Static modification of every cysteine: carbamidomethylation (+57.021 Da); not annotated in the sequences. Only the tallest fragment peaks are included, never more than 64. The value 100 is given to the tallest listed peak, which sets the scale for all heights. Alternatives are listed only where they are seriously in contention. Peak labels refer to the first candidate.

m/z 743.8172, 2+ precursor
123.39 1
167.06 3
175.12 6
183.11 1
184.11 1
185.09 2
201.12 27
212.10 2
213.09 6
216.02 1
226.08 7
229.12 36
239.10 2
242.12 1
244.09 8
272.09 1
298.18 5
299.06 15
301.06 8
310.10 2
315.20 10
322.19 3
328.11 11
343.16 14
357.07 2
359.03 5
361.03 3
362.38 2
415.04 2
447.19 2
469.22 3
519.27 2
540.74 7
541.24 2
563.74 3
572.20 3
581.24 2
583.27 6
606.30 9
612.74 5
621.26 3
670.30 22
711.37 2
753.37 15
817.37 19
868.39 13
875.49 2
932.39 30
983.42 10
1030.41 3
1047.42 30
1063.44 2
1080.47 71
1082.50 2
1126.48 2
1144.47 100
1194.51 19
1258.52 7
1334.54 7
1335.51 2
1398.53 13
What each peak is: 175.12 [y1+ +R]; 322.19 [y2+ +F]; 469.22 [y3+ +M[+15.9949]]; 583.27 [y4+ +N]; 670.30 [y5+ +S]; 817.37 [y6+ +F]; 932.39 [y7+ +D]; 1047.42 [y8+ +D]; 1144.47 [y9+ +P]; 1258.52 [y10+ +N]; 229.12 [b2+ +VE]; 343.16 [b3+ +N]; 519.27 [y4-CH4SO+]; 606.30 [y5-CH4SO+]; 753.37 [y6-CH4SO+]; 983.42 [y8-CH4SO+]; 1080.47 [y9-CH4SO+]; 1126.48 [y9-H2O+]; 563.74 [y9-H2O++]; 1194.51 [y10-CH4SO+]; 621.26 [y10-NH3++]; 201.12 [a2+]; 184.11 [int NP-CO]; 185.09 [int PD-CO]; 212.10 [int NP]; 213.09 [int PD]; 226.08 [int EN-H2O]; 244.09 [int EN]; 328.11 [int PDD]
Peptide: VENPDDFSNM[+15.9949]FR (very strong, 99%)
Calculated monoisotopic mass: 1485.6194 Da

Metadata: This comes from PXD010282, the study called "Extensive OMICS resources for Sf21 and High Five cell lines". Species listed for the study: Spodoptera frugiperda and Trichoplusia ni. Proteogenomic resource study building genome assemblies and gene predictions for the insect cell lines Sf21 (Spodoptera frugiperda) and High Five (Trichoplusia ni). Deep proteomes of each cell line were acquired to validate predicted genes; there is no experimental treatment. Conditions of this sample: strain: High Five; material: cells; extract: tryptic peptides, high pH reversed-phase prefractionated; method: MaxQuant Andromeda peak list, HCD FTMS. Protein cleavage by trypsin. Multiply charged fragments may be listed at their singly charged m/z, since the data were charge-deconvoluted.